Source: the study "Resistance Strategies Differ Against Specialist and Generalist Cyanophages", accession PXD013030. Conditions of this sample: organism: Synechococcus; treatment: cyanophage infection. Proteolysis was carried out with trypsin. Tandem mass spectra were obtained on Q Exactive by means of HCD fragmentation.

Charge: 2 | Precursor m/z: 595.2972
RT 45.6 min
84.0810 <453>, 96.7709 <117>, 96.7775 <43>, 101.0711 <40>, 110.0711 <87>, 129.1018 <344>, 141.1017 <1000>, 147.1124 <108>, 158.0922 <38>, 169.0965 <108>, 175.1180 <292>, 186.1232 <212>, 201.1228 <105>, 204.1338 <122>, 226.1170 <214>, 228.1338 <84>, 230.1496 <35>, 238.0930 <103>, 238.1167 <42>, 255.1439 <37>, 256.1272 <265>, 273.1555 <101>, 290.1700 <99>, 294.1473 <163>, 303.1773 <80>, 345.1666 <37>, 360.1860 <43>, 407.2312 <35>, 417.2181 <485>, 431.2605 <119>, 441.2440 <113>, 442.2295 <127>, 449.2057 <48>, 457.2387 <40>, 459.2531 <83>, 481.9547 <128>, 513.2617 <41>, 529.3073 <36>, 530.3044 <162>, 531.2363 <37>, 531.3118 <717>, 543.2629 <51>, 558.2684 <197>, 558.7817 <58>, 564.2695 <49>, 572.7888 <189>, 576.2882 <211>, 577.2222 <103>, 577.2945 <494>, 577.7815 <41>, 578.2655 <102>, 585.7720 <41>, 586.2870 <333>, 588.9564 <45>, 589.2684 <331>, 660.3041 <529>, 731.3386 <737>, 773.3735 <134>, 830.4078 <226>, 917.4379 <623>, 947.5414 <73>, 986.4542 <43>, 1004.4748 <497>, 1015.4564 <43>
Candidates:
1. [Carbamidomethyl]-KSSVAAGDGANR (about even, 60%)
2. K[Carbamidomethyl]SSVAAGDGANR (less likely, 30%)
The peaks do not settle the modification site.
Fragment annotation for the first candidate: 175.1180 [y1], 417.2181 [y4], 589.2684 [y6], 660.3041 [y7], 731.3386 [y8], 917.4379 [y10], 1004.4748 [y11], 186.1232 [b1], 273.1555 [b2], 360.1860 [b3], 459.2531 [b4], 773.3735 [b8], 158.0922 [y1-NH3], 986.4542 [y11-H2O], 255.1439 [b2-H2O], 256.1272 [b2-NH3], 441.2440 [b4-H2O], 442.2295 [b4-NH3], 513.2617 [b5-NH3], 431.2605 [a4], 586.2870 [p-H2O^2], 84.0810 [imm. K-NH3]